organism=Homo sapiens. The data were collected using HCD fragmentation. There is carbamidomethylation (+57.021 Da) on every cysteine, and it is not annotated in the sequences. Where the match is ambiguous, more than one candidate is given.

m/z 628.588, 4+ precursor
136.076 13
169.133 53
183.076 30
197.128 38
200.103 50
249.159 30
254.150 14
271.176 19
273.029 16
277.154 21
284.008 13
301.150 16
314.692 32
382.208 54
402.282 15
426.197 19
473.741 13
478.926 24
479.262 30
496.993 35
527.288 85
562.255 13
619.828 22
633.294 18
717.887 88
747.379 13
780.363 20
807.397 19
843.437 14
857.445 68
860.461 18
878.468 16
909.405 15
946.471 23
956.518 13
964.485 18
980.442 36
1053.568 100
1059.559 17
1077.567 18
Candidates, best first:
1) AQTPSHLGATLPVGQPVGGDPEVRK [high, 90%]
PTMs: none
Molecular formula: C109H179N33O35
Matched intensity: 72%
Protein: SHC-transforming protein 1 (SHC1, P29353)
Residues: 384-408
Precursor neutral mass: 2510.323 Da
Interpreted peaks: 169.133 = internal PV-CO | 183.076 = b2-NH3 | 197.128 = internal PV | 200.103 = b2 | 254.150 = internal PVG | 301.150 = b3 | 314.692 = y5++ | 382.208 = internal PVGQ | 402.282 = y3 | 426.197 = internal PVGGD | 473.741 = b10-H2O++ | 478.926 = y14+++ | 479.262 = internal PVGQP | 527.288 = y10++ | 619.828 = y12++ | 717.887 = y14++ | 857.445 = y8 | 946.471 = b10-H2O | 956.518 = y9 | 964.485 = b10 | 1053.568 = y10 | 1059.559 = b11-H2O | 1077.567 = b11